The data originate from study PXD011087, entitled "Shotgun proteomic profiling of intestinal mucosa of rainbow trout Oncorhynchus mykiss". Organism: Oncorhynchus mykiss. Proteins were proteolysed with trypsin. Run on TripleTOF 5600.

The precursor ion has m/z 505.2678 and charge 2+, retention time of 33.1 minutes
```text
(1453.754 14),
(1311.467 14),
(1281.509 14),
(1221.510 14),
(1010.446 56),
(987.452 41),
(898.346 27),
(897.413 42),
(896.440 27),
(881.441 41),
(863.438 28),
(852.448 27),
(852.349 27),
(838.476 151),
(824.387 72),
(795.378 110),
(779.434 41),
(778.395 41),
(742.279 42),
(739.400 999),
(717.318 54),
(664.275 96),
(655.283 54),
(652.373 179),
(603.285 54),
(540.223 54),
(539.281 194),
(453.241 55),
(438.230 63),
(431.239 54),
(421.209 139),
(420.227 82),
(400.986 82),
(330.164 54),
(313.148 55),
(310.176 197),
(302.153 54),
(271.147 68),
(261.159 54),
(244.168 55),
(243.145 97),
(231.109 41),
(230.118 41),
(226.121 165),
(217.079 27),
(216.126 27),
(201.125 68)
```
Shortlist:
1) GNVSLTQYK (firm, 99%)
Modified residues: none; Calculated monoisotopic mass: 1008.5240 Da; Mass error: -2.9 ppm; Matched intensity: 56%; Bond coverage: 7 of 8; Order not shown by the fragments: G1-N2
Assigned peaks:
  739.400 y6
  310.176 y2
  539.281 y4
  652.373 y5
  838.476 y7
  421.209 y3-NH3
  243.145 a3
  420.227 y3-H2O
  201.125 internal-SL
  438.230 y3
  453.241 b5-H2O
  863.438 b8